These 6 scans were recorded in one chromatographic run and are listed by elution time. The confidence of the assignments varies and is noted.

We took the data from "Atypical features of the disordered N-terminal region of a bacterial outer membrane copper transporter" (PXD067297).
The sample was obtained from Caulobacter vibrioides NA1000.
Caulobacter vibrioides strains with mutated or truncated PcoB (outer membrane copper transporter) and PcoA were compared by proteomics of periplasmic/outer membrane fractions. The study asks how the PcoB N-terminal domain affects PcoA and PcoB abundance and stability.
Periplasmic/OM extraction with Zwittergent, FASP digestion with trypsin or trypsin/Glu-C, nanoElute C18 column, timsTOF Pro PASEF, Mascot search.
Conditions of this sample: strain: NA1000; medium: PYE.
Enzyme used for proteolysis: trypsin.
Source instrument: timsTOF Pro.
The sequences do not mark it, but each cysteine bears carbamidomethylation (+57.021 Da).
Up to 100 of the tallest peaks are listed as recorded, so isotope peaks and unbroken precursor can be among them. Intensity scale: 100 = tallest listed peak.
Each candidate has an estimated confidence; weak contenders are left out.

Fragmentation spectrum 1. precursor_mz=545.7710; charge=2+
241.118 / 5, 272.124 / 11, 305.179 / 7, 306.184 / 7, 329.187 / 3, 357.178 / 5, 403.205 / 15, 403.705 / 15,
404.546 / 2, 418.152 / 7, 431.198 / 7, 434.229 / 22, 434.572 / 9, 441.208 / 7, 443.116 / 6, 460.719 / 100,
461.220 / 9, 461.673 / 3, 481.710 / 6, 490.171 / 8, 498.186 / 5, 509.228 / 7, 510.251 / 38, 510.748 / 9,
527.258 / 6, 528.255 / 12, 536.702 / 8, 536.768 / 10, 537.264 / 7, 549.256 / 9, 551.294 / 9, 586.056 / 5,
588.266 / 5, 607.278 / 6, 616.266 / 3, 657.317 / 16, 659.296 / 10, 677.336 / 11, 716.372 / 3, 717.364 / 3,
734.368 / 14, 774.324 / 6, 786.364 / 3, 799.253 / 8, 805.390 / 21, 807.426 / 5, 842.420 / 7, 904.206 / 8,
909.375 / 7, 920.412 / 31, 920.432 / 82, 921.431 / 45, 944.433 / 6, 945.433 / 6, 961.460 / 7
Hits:
1. AVN[Deamidated]AGKDESAK	confident, 99%
Calculated monoisotopic mass: 1089.5302 Da | Bond coverage: 9 of 10 | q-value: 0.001
Fragment ions: y3 = 305.18, b4 = 357.18, y8^2 = 403.21, y8^2 M+1 = 403.71, y4 = 434.23, y9^2 = 460.72, y9^2 M+1 = 461.22, y10^2 = 510.25, parent-18^2 = 536.77, y5 = 549.26, b7 = 657.32, y6 = 677.34, y7 = 734.37, b8 = 786.36, y8 = 805.39, y9 = 920.43, y9 M+1 = 921.43, b10 = 944.43, b10 M+1 = 945.43

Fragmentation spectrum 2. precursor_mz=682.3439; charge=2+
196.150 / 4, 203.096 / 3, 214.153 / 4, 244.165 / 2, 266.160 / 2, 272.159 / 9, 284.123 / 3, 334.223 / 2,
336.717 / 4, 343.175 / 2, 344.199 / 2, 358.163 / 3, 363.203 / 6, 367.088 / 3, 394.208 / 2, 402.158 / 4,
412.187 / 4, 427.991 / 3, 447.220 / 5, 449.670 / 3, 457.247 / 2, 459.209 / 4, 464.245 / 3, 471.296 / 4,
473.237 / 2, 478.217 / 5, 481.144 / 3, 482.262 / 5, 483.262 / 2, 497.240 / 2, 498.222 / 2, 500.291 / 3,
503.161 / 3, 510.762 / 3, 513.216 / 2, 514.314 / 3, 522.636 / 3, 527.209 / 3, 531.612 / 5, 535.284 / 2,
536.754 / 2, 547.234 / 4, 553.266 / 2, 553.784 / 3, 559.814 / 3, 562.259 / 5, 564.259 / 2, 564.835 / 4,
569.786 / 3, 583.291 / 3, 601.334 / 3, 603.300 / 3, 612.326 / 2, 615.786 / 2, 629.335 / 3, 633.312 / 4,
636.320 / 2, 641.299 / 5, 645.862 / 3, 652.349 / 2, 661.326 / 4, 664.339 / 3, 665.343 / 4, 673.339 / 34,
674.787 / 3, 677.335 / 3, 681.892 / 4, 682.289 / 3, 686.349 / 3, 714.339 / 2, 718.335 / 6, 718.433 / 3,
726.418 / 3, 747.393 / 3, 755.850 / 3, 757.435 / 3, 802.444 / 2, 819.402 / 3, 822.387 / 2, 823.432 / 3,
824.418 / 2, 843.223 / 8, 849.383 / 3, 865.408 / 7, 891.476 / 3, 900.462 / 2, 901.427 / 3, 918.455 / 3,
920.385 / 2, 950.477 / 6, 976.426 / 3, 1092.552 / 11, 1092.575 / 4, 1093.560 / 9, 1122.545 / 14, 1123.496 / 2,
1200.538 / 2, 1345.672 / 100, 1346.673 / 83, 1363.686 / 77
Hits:
1. QLKEFGVDENGK	fairly confident, 90%
Calculated monoisotopic mass: 1362.6779 Da | Bond coverage: 6 of 11 | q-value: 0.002
Fragment ions: a2 = 214.15, y4 = 447.22, b4-17 = 482.26, b4-17 M+1 = 483.26, y10-17^2 = 553.27, b5-17 = 629.34, y6 = 661.33, parent-18^2 = 673.34, b6-17 = 686.35, y7 = 718.34, b7 = 802.44, y8 = 865.41, b8-17 = 900.46, y9-18 = 976.43, y10 = 1122.55, b11-17 = 1200.54, parent = 1363.69

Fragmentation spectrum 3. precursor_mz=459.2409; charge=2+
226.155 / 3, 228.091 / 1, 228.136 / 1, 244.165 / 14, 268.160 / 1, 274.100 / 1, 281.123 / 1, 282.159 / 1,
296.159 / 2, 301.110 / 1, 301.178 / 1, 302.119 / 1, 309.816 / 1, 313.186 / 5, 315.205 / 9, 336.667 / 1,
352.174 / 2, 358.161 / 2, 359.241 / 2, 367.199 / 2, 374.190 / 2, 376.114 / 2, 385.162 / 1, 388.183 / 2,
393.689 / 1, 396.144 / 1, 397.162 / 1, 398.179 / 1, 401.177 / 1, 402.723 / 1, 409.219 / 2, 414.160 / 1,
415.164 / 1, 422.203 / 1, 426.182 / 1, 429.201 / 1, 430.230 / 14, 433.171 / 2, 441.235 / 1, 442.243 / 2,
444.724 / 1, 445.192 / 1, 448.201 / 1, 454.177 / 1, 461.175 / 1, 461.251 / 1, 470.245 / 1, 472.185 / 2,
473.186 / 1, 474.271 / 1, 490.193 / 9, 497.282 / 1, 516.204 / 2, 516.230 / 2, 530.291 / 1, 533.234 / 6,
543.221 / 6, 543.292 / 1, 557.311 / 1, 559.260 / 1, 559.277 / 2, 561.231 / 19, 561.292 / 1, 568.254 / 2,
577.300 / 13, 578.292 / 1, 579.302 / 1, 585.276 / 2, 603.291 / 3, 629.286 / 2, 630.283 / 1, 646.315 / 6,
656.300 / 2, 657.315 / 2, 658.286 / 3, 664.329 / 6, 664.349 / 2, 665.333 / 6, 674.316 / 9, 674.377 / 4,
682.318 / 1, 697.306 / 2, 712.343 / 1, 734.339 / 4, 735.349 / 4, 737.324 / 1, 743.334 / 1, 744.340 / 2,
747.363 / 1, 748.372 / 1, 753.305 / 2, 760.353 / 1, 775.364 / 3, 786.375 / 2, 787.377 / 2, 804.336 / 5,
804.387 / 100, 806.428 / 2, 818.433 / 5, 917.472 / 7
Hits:
1. LGT[Dehydrated]SFDAPK	leaning, 75%
2. LGTS[Dehydrated]FDAPK	doubtful, 10%
The peaks do not settle the modification site.
Fragment ions (best match): a3 = 226.16, y2 = 244.17, y3 = 315.21, y7^2 = 374.19, y8-18^2 = 393.69, y4 = 430.23, int(T[Dehydrated]SFD) = 433.17, b5-18 = 470.25, y5-18 = 559.28, y5 = 577.30, b6-18 = 585.28, y6-18 = 646.32, b7-18 = 656.30, y6 = 664.33, b7 = 674.32, y7 = 747.36, y7 M+1 = 748.37, y8-18 = 786.38, y8-17 = 787.38, y8 = 804.39, parent = 917.47

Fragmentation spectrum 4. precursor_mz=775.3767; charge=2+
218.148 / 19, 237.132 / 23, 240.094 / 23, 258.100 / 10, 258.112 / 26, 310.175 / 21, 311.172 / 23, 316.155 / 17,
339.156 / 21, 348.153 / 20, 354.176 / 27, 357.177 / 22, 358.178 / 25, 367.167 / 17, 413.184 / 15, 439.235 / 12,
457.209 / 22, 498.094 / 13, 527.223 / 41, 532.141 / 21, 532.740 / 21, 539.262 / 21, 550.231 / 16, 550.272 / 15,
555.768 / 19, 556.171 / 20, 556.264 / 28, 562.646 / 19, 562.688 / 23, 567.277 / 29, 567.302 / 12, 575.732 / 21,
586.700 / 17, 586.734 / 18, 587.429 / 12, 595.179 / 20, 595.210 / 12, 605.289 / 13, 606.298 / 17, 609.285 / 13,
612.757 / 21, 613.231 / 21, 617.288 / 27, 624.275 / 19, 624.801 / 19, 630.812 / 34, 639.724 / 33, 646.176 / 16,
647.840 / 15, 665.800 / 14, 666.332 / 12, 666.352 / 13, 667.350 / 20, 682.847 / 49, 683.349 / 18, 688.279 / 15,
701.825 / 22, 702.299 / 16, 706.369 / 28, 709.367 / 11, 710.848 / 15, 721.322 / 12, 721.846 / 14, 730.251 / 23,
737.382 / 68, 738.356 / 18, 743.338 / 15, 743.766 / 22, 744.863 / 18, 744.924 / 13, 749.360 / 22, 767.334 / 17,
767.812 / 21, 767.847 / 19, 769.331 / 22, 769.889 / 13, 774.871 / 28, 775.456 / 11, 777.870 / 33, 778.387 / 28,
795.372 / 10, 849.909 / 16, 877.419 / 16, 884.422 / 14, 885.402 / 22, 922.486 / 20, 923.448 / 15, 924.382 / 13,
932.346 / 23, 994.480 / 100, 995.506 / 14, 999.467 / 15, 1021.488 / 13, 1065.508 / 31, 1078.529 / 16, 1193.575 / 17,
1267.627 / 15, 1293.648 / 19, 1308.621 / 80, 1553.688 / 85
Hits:
1. EQVQAADAAVQQ[Deamidated]YK	tentative, 60%
2. EQVQAADAAVQ[Deamidated]QYK	doubtful, 35%
The peaks do not settle the modification site.
Fragment ions (best match): b2-18 = 240.09, b2 = 258.11, y2 = 310.18, b3 = 357.18, b5 = 556.26, y4 = 567.28, y5 = 666.35, y13^2 = 710.85, y6 = 737.38, b8-18 = 795.37, b9 = 884.42, y8 = 923.45, y9 = 994.48, y10 = 1065.51, y11 = 1193.58

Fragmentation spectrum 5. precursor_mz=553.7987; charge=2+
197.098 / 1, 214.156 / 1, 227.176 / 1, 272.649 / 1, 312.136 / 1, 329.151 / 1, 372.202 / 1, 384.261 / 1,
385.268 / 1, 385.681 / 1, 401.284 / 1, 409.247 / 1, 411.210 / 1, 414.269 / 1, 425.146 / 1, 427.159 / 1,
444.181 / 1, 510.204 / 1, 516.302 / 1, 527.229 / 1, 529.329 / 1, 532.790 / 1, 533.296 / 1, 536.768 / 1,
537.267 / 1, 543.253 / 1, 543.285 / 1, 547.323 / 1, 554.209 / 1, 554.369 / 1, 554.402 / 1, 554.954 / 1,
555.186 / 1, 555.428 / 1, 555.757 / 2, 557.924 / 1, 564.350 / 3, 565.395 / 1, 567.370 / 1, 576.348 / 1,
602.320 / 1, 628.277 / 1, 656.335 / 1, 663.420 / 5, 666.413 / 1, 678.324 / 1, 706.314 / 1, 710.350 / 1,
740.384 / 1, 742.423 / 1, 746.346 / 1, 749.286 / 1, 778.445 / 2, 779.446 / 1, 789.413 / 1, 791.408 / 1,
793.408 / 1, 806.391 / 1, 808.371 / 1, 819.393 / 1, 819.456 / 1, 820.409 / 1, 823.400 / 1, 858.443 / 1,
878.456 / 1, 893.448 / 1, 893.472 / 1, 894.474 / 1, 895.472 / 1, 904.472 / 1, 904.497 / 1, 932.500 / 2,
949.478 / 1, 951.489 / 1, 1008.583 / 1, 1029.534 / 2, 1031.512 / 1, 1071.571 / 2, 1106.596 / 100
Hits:
1. GRDDVYLLR	fairly confident, 90%
Calculated monoisotopic mass: 1105.5880 Da | Bond coverage: 6 of 8 | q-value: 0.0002
Fragment ions: y3-17 = 384.26, y3 = 401.28, b4-17 = 427.16, b4 = 444.18, b5 = 543.25, y4-17 = 547.32, y4 = 564.35, y5 = 663.42, a6 = 678.32, b6 = 706.31, y6 = 778.45, y6 M+1 = 779.45, a7 = 791.41, b7 = 819.39, y7 = 893.47, parent = 1106.60

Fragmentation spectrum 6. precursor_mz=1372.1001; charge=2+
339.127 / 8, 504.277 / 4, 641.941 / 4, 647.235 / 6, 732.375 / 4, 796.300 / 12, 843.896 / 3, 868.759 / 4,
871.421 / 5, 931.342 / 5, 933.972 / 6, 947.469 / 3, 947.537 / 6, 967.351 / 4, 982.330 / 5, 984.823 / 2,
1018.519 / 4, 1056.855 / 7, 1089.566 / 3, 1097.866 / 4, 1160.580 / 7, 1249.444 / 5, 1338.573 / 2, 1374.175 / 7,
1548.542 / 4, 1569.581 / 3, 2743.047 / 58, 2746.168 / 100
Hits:
1. SSSEEFEGNPMADMAAAASQEVELSR	fairly confident, 90%
Calculated monoisotopic mass: 2742.1749 Da | Bond coverage: 8 of 25 | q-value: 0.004
Fragment ions: y4 = 504.28, y6 = 732.38, b7 = 796.30, y8 = 947.47, b9 = 967.35, y9 = 1018.52, y10 = 1089.57, y11 = 1160.58, b12-17 = 1249.44